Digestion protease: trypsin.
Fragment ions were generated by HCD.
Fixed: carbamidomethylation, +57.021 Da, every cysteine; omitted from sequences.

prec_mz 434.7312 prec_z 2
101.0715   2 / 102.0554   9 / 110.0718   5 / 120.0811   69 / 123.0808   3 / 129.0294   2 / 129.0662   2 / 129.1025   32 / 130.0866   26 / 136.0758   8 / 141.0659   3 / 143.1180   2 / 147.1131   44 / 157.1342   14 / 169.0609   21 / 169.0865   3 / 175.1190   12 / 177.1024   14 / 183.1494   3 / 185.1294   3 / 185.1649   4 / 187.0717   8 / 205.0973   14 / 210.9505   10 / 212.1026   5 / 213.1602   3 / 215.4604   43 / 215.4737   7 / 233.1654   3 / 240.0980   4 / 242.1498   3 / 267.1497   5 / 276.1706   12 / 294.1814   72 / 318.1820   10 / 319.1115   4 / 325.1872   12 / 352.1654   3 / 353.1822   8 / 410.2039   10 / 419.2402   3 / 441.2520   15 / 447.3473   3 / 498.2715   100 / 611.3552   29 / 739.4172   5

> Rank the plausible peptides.
EGALGFFK (99%)

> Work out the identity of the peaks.
101.07 = internal GA-CO | 102.06 = a1 | 120.08 = immonium F | 129.07 = internal GA | 129.10 = y1-H2O | 130.09 = y1-NH3 | 147.11 = y1 | 157.13 = internal AL-CO | 169.06 = b2-H2O | 177.10 = internal GF-CO | 185.13 = internal AL | 187.07 = b2 | 205.10 = internal GF | 240.10 = b3-H2O | 242.15 = internal GAL | 276.17 = y2-H2O | 294.18 = y2 | 318.18 = internal LGF | 352.17 = internal GFF | 353.18 = b4-H2O | 410.20 = b5-H2O | 441.25 = y3 | 498.27 = y4 | 611.36 = y5 | 739.42 = y7

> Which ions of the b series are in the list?
b2.

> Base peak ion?
The ion y4 gives the peak at m/z 498.2715; it corresponds to the last 4 residues (GFFK), charge 1+.

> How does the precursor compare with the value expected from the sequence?
Calculated m/z 434.7318 implies an error of -1.4 ppm.